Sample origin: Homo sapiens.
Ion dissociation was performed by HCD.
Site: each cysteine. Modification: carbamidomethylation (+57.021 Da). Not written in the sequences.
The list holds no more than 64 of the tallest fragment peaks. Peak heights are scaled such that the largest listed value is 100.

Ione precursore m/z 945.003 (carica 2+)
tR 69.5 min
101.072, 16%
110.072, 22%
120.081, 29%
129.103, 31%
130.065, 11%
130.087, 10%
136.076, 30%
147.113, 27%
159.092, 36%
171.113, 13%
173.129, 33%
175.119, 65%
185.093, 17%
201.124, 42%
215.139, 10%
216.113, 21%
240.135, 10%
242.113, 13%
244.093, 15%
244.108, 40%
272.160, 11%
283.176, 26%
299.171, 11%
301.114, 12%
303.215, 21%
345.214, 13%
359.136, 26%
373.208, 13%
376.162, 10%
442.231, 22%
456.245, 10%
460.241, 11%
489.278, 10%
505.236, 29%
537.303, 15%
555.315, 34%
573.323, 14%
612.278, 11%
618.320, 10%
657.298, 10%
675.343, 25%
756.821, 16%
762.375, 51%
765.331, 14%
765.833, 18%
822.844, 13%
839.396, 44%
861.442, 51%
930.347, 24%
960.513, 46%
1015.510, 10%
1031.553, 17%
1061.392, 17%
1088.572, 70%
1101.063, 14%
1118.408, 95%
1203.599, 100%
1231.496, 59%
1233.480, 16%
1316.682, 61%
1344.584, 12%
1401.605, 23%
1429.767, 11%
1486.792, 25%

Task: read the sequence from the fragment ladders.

Converting the precursor at m/z 945.003 (2+) to neutral mass gives 1887.991 Da.

y ladder (C-terminus first), start = water + proton (19.018):
y1 175.119: +156.101 = R
y 505.236: +330.117 = a gap of unknown composition
y 618.320: +113.084 = L/I
y 675.343: +57.023 = G
y 762.375: +87.032 = S
y 861.442: +99.067 = V
y 960.513: +99.071 = V
y 1031.553: +71.040 = A
y 1088.572: +57.019 = G
y 1203.599: +115.027 = D
y 1316.682: +113.083 = L/I
y 1429.767: +113.085 = L/I
y 1486.792: +57.025 = G
What remains between the final y ion and the whole peptide (MH+)? 402.21 = a gap of unknown composition

b series, N-terminal residue first, counted from a proton (1.007):
b2 201.124: +200.117 = a gap that could be L/I + S, or T + V
b 460.241: +259.117 = a gap that could be C(+57.02) + V, or K + M, or M + Q
b 573.323: +113.082 = L/I

Joining the ladders at b 201.124 and y 1486.792: 202.09 = a gap that could be A + M, or T + T

Sequence with mass gaps: {200.117}{202.09}GLLDGAVVSGL{330.117}R. Mass does not tell L from I, so L stands for either.

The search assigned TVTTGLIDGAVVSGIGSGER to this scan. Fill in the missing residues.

TV accounts for the 200.117 gap (calc. 200.116).
TT accounts for the 202.09 gap (calc. 202.095).
GSGE accounts for the 330.117 gap (calc. 330.118).
The whole peptide comes to 1887.990 Da, against 1887.991 measured.

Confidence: 0.99
Annotated peaks: 171.113: internal GL; 173.129: a2; 175.119: y1; 201.124: b2; 244.093: internal DGA; 272.160: internal TGL; 373.208: internal TTGL; 442.231: b5-H2O; 460.241: b5; 505.236: y5; 555.315: b6-H2O; 573.323: b6; 618.320: y6; 675.343: y7; 762.375: y8; 861.442: y9; 960.513: y10; 1031.553: y11; 1088.572: y12; 1203.599: y13; 1316.682: y14; 1429.767: y15; 1486.792: y16